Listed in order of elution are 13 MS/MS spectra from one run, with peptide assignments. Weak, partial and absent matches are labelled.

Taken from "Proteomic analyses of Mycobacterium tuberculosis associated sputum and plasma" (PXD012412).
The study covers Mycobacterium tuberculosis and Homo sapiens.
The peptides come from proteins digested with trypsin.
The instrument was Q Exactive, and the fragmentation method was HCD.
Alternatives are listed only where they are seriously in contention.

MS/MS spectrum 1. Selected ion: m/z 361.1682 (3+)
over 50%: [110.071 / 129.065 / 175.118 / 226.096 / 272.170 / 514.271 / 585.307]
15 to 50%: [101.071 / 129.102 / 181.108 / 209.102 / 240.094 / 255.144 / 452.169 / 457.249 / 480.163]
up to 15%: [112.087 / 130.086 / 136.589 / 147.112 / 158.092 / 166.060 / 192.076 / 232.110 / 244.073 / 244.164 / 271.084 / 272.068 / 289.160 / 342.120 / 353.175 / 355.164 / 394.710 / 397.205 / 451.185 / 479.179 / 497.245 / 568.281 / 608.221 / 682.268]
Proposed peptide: QC[+57.0215]AHAGGQPR [99%]
Peak annotations:
175.118,y1
272.170,y2
136.589,y2^2+
457.249,y4
514.271,y5
585.307,y6
397.205,y8^2+
682.268,b7
158.092,y1-NH3
255.144,y2-NH3
497.245,y5-NH3
568.281,y6-NH3
353.175,y7-NH3^2+
271.084,b2-H2O
272.068,b2-NH3
342.120,b3-H2O
479.179,b4-H2O
480.163,b4-NH3
240.094,b4-H2O^2+
608.221,b6-NH3
101.071,a1
355.164,prec-H2O^3+
129.065,int. AG
181.108,int. AH-CO
209.102,int. AH
110.071,imm(H)
112.087,imm(R-NH3)

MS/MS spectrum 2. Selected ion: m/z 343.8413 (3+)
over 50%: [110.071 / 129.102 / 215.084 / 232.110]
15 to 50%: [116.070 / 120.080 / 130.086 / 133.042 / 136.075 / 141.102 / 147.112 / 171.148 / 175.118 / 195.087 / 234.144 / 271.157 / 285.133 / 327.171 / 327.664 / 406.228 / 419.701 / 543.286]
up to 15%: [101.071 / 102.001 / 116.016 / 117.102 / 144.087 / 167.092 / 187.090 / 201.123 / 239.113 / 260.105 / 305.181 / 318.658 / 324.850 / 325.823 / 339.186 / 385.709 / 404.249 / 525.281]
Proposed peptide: C[+57.0215]VVQHTASK [99%]
Peak annotations:
147.112,y1
234.144,y2
305.181,y3
406.228,y4
543.286,y5
385.709,y7^2+
260.105,b2
129.102,y1-H2O
130.086,y1-NH3
144.087,y3-H2O^2+
525.281,y5-H2O
327.171,y6-H2O^2+
327.664,y6-NH3^2+
133.042,a1
232.110,a2
239.113,int. HT
101.071,imm(Q)
110.071,imm(H)

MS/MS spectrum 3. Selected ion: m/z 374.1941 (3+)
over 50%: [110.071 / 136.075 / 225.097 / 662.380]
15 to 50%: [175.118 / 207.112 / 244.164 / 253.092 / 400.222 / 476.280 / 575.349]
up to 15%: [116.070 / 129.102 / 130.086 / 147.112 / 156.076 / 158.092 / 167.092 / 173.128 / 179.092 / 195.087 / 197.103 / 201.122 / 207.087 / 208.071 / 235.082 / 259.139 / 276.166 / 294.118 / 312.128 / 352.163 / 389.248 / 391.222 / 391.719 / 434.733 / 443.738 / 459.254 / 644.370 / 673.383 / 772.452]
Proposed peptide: AYSHSVSLTR [99%]
Peak annotations:
175.118,y1
276.166,y2
389.248,y3
476.280,y4
575.349,y5
662.380,y6
400.222,y7^2+
443.738,y8^2+
158.092,y1-NH3
259.139,y2-NH3
459.254,y4-NH3
644.370,y6-H2O
391.222,y7-H2O^2+
434.733,y8-H2O^2+
207.112,a2
173.128,int. SL-CO
197.103,int. SH-CO
201.122,int. SL
207.087,int. SH-H2O
225.097,int. SH
294.118,int. SHS-H2O
312.128,int. SHS
110.071,imm(H)
136.075,imm(Y)

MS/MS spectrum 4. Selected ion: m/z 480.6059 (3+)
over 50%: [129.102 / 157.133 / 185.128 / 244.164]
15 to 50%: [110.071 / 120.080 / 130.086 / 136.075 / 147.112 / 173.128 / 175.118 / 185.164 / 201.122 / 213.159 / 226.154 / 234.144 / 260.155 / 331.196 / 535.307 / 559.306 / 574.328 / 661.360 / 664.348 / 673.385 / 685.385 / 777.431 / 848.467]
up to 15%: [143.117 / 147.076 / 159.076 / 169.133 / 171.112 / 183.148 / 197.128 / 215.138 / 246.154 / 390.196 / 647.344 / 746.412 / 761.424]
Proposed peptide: KTLLGDGPVVTDPK [90%]
Peak annotations:
147.112,y1
244.164,y2
559.306,y5
685.385,b7
129.102,y1-H2O
130.086,y1-NH3
226.154,y2-H2O

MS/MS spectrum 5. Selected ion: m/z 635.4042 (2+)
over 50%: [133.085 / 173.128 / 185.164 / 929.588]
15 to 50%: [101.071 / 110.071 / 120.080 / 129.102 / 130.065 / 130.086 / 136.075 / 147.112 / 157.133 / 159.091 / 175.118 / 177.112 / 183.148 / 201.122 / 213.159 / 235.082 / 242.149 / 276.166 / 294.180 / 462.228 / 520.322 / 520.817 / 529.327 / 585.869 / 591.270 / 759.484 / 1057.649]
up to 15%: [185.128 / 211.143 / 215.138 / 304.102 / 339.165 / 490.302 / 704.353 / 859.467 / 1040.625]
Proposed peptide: VLQGLLRPVFK [99%]
Peak annotations:
147.112,y1
294.180,y2
490.302,y4
759.484,y6
929.588,y8
1057.649,y9
529.327,y9^2+
585.869,y10^2+
213.159,b2
129.102,y1-H2O
130.086,y1-NH3
1040.625,y9-NH3
520.817,y9-NH3^2+
185.164,a2
101.071,imm(Q)
120.080,imm(F)

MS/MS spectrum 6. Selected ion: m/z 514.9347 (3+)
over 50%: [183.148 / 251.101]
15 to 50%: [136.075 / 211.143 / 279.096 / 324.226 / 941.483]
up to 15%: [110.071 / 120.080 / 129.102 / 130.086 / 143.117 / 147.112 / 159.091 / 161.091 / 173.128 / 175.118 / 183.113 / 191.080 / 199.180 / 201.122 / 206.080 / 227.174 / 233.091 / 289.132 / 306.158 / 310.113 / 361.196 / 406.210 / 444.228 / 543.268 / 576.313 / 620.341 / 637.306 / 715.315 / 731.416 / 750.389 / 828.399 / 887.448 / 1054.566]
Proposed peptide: DYLPILLGDHMQK [99%]
Peak annotations:
147.112,y1
406.210,y3
543.268,y4
715.315,y6
828.399,y7
941.483,y8
1054.566,y9
576.313,y10^2+
279.096,b2
129.102,y1-H2O
130.086,y1-NH3
251.101,a2
183.148,int. LP-CO
199.180,int. IL-CO
211.143,int. LP
227.174,int. IL
310.113,int. GDH
324.226,int. LPI
110.071,imm(H)
136.075,imm(Y)

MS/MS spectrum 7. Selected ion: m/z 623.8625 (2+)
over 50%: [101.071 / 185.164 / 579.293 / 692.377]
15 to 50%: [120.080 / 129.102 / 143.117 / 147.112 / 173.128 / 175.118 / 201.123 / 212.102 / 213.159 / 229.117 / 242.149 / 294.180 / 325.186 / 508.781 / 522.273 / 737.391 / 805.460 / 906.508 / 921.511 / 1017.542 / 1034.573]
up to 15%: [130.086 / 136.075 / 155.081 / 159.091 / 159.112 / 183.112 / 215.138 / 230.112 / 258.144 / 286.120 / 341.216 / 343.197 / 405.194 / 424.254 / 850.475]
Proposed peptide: VLQTLLGPMFK [99%]
Peak annotations:
147.112,y1
294.180,y2
522.273,y4
579.293,y5
692.377,y6
805.460,y7
906.508,y8
1034.573,y9
213.159,b2
341.216,b3
129.102,y1-H2O
130.086,y1-NH3
1017.542,y9-NH3
508.781,y9-H2O^2+
424.254,b4-H2O
185.164,a2
155.081,int. GP
212.102,int. QT-H2O
215.138,int. TL
230.112,int. QT
242.149,int. LQ
286.120,int. GPM
325.186,int. LQT-H2O
343.197,int. LQT
101.071,imm(Q)
120.080,imm(F)

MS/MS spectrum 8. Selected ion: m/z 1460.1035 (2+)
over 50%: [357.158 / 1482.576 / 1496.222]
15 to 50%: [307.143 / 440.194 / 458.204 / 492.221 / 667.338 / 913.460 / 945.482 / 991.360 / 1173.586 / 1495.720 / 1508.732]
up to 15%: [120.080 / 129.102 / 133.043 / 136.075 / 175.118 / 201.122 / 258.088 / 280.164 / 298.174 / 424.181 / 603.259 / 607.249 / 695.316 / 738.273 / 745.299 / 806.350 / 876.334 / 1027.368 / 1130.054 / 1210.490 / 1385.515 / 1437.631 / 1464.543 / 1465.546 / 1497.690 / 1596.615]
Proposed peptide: C[+57.0215]PVTYGQC[+57.0215]LMLNPPNFC[+57.0215]EMDGQC[+57.0215]K [99%]
Peak annotations:
307.143,y2
492.221,y4
607.249,y5
1027.368,y8
1385.515,y11
1482.576,y12
1596.615,y13
258.088,b2
357.158,b3
458.204,b4
806.350,b7
1210.490,b10
1437.631,b12
129.102,y1-H2O
1464.543,y12-H2O
1465.546,y12-NH3
440.194,b4-H2O
603.259,b5-H2O
133.043,a1
201.122,int. VT
280.164,int. PVT-H2O
298.174,int. PVT
745.299,int. PPNFC[+57.0215]E
120.080,imm(F)
136.075,imm(Y)

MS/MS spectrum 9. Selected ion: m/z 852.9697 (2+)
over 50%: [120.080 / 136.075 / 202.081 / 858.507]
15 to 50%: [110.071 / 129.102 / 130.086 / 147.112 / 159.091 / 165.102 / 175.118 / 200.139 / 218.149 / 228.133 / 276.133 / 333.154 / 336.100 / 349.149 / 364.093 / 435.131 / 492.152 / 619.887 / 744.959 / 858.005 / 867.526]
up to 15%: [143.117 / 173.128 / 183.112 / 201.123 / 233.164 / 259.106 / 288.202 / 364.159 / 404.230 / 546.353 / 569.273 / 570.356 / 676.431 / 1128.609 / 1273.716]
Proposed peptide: FQGVAC[+57.0215]LDKLIELAK [90%]
Peak annotations:
147.112,y1
218.149,y2
1273.716,y11
276.133,b2
333.154,b3
129.102,y1-H2O
130.086,y1-NH3
200.139,y2-H2O
201.123,y2-NH3
259.106,b2-NH3
228.133,int. GVA
120.080,imm(F)

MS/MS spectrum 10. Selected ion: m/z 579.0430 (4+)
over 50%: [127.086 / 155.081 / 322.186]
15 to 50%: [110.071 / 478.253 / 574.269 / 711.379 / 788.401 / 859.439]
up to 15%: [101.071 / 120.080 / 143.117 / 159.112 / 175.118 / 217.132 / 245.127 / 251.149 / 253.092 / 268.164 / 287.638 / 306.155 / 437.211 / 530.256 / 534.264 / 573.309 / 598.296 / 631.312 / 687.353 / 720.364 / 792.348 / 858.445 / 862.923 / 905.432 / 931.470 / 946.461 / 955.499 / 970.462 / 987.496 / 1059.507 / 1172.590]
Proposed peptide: GPPGLPAHLDEELQATLHDFR [99%]
Peak annotations:
175.118,y1
322.186,y2
437.211,y3
574.269,y4
287.638,y4^2+
687.353,y5
788.401,y6
859.439,y7
987.496,y8
946.461,y16^2+
631.312,y16^3+
720.364,y19^3+
155.081,b2
955.499,b10
478.253,b10^2+
970.462,y8-NH3
127.086,a2
251.149,int. HL
253.092,int. HD
268.164,int. PGL
306.155,int. PAH
534.264,int. PAHLD
573.309,int. PGLPAH
101.071,imm(Q)
110.071,imm(H)
120.080,imm(F)

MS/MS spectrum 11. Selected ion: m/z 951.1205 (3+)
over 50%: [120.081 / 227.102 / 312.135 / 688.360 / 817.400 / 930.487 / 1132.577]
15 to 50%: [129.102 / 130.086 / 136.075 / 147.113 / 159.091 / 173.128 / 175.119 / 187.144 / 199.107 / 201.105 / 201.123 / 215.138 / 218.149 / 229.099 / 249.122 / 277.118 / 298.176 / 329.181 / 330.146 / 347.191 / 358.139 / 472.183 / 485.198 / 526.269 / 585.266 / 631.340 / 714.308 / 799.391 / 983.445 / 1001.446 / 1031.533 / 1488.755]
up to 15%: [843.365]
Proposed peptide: EFPEMNLESVTPMTLTTLEGGNLEAK [90%]
Peak annotations:
147.113,y1
218.149,y2
347.191,y3
631.340,y6
688.360,y7
817.400,y8
930.487,y9
1031.533,y10
1132.577,y11
277.118,b2
129.102,y1-H2O
130.086,y1-NH3
201.123,y2-NH3
329.181,y3-H2O
799.391,y8-H2O
485.198,b4-H2O
843.365,b7-H2O
249.122,a2
187.144,int. TL-CO
199.107,int. TP
201.105,int. PM-CO
215.138,int. TL
227.102,int. PE
229.099,int. PM
298.176,int. VTP
312.135,int. TPM-H2O
330.146,int. TPM
358.139,int. PEM
472.183,int. PEMN
585.266,int. PEMNL
714.308,int. PEMNLE
120.081,imm(F)

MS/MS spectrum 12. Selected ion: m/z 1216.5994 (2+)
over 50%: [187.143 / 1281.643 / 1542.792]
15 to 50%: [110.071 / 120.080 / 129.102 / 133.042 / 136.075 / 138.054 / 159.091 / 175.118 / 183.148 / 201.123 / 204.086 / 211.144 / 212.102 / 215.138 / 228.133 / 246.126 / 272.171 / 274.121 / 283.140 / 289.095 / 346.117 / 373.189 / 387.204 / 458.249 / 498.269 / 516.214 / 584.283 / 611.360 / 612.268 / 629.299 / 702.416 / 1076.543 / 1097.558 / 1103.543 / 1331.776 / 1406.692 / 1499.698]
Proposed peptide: VLC[+57.0215]QGFAFDIPGFYDSGLLQGK [60%]; or QFM[+15.9949]RQLSALSSDGEGQGRPVPR [5%]
The fragments do not clearly separate these candidates.
Peak annotations (top candidate):
702.416,y7
1281.643,y12
373.189,b3
129.102,y1-H2O
584.283,y11-NH3^2+
346.117,int. C[+57.0215]QG
120.080,imm(F)
133.042,imm(C(cam))
136.075,imm(Y)

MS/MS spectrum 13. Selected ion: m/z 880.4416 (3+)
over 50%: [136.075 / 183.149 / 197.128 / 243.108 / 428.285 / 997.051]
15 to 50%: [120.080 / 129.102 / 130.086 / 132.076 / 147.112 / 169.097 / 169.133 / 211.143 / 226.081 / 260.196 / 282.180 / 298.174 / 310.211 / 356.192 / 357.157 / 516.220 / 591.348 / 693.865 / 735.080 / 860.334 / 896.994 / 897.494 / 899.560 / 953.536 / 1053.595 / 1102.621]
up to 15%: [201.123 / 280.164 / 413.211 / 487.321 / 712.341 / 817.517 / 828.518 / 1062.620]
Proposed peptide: NQLC[+57.0215]PVIEASFNGM[+15.9949]YADLLQLVK [90%]
Peak annotations:
147.112,y1
487.321,y4
828.518,y7
899.560,y8
1062.620,y9
243.108,b2
356.192,b3
516.220,b4
712.341,b6
129.102,y1-H2O
130.086,y1-NH3
226.081,b2-NH3
310.211,int. PVI
357.157,int. C[+57.0215]PV
120.080,imm(F)
136.075,imm(Y)